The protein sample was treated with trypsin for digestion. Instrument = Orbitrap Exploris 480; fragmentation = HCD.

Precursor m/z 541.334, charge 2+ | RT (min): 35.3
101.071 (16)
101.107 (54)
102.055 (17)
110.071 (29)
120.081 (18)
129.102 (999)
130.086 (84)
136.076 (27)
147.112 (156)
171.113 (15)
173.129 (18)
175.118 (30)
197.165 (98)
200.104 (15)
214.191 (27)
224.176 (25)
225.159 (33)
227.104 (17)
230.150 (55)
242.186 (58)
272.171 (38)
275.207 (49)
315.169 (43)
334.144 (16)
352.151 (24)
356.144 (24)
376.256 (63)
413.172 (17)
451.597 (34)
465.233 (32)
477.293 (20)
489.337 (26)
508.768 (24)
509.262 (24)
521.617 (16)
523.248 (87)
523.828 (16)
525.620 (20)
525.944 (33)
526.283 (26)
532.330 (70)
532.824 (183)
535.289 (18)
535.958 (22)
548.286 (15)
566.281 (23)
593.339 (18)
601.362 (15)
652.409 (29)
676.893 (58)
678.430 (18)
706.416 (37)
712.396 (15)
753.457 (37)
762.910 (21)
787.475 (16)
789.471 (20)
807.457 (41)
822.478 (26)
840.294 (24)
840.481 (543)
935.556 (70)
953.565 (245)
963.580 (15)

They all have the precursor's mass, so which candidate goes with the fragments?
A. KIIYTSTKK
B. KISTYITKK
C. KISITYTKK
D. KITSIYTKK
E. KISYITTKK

The answer is KISTYITKK, option B.

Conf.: secure
Peaks accounted for:
a1: 101.107
y1-H2O: 129.102
y1-NH3: 130.086
imm. Y: 136.076
y1: 147.112
a2: 214.191
b2-H2O: 224.176
b2-NH3: 225.159
internal-TK: 230.150
b2: 242.186
y2: 275.207
internal-STY: 352.151
y3: 376.256
internal-ISTY: 465.233
y8²⁺: 477.293
y4: 489.337
precursor-H2O²⁺: 532.330
precursor-NH3²⁺: 532.824
b5: 593.339
y5: 652.409
b6: 706.416
y6: 753.457
b7: 807.457
y7-H2O: 822.478
y7: 840.481
b8: 935.556
y8: 953.565